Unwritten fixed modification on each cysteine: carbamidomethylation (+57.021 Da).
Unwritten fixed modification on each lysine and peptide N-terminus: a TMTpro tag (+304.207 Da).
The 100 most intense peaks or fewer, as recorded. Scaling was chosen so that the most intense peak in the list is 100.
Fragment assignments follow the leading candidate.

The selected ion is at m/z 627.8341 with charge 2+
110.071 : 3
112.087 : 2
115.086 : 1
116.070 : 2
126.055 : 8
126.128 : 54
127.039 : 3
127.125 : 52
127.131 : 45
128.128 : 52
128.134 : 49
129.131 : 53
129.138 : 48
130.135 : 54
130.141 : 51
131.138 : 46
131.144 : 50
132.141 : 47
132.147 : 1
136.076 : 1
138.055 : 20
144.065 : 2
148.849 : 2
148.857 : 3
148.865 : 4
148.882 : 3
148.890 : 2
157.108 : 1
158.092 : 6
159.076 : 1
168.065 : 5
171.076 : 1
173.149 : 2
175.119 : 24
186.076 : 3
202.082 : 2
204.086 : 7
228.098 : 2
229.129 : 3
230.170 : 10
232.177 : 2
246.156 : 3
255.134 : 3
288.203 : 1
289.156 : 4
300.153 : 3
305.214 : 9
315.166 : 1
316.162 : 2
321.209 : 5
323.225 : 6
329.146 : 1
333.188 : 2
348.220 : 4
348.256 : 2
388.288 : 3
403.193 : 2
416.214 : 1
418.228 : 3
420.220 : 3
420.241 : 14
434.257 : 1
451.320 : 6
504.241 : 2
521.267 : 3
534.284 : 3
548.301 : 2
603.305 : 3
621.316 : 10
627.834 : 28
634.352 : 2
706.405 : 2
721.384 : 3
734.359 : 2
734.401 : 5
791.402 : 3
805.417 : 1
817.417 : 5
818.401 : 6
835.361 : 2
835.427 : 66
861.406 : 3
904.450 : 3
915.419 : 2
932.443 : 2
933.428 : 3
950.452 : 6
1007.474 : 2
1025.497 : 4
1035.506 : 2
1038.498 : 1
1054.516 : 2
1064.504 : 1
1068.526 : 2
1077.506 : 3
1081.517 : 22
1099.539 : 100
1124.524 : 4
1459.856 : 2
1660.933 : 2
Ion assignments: y1 +R at 175.12, y2 +A at 246.16, y3 +S at 333.19, y4 +S at 420.22, y5 +T at 521.27, y6 +I at 634.35, y7 +S at 721.38, y8 +N at 835.43, b1 +N(deam) at 420.24, b2 +N at 534.28, b3 +S at 621.32, b4 +I at 734.40, y1-H2O at 157.11, y1-NH3 at 158.09, y2-NH3 at 229.13, y3-NH3 at 316.16, y4-NH3 at 403.19, y5-NH3 at 504.24, y8-H2O at 817.42, y8-NH3 at 818.40, b3-H2O at 603.31, a4 at 706.41, p^2 at 627.83, int(NSI) at 315.17, int(NSIT) at 416.21, imm. R-NH3 at 112.09, whole tag at 305.21, reporter at 126.13, reporter at 127.13, reporter at 127.13, reporter at 128.13, reporter at 128.13, reporter at 129.13, reporter at 129.14, reporter at 130.14, reporter at 130.14, reporter at 131.14, reporter at 131.14, reporter at 132.14, reporter at 132.15
Sequence: N(deam)NSITSSAR
Confidence in the match: confident
Molecular formula: C44[13C]7H88N14[15N]2O20
Share of listed intensity explained: 73%
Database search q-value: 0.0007
Taxon: Mus musculus
Neutral mass: 1253.654 Da

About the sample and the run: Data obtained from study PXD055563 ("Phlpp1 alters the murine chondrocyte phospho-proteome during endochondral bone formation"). Source species: Mus musculus. The study asks whether the phosphatases Phlpp1 and Phlpp2 regulate endochondral ossification and how their loss changes chondrocyte signaling. Chondrocytes from wild type, Phlpp1-/-, Phlpp2-/- and Phlpp1/2 double knockout mice were profiled by TMTpro-multiplexed total and phospho-proteomics, alongside transcriptomics. Recorded for this sample: material: chondrocytes; extract: total protein (unenriched); fraction: 04. The sample was digested using trypsin. The data come from Orbitrap Fusion Lumos.